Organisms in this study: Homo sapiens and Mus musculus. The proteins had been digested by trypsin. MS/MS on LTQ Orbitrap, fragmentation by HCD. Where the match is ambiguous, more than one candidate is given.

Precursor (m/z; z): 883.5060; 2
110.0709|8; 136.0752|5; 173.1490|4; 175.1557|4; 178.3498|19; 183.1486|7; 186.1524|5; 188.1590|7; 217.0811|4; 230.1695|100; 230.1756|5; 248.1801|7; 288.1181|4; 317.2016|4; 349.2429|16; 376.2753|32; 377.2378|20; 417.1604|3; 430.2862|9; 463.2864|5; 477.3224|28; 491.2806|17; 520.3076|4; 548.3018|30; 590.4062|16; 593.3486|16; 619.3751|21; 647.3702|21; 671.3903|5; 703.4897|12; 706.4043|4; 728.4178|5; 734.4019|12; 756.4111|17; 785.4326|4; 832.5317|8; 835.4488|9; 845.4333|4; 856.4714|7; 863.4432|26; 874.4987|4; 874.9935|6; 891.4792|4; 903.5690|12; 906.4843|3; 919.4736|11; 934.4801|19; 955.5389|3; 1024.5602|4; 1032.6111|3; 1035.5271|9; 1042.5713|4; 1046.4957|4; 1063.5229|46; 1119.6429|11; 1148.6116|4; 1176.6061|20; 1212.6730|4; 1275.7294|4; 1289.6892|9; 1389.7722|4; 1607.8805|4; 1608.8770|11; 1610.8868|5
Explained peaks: 217.0811 internal-SE | 230.1695 intact tag | 288.1181 internal-SEA | 349.2429 a1 | 376.2753 y1 | 377.2378 b1 | 417.1604 internal-SEAE | 463.2864 a2 | 477.3224 y2 | 491.2806 b2 | 520.3076 a3 | 548.3018 b3 | 590.4062 y3 | 619.3751 a4 | 647.3702 b4 | 703.4897 y4 | 706.4043 a5 | 734.4019 b5 | 832.5317 y5 | 835.4488 a6 | 845.4333 b6-18 | 863.4432 b6 | 874.4987 precursor-18(2+) | 874.9935 precursor-17(2+) | 903.5690 y6 | 906.4843 a7 | 934.4801 b7 | 1032.6111 y7 | 1035.5271 a8 | 1046.4957 b8-17 | 1063.5229 b8 | 1119.6429 y8 | 1148.6116 a9 | 1176.6061 b9 | 1275.7294 y10 | 1289.6892 b10 | 1389.7722 y11
ID: [TMT6plex]-FNGVSEAELLTK[TMT6plex]
How sure: confident, 99%
Also possible: n/a
Modifications: a TMT 6/10/11-plex tag on the N-terminus and a TMT 6/10/11-plex tag on K12
Monoisotopic mass: 1765.0027 Da
Precursor error: -3.0 ppm
Neutral mass: 1764.997 Da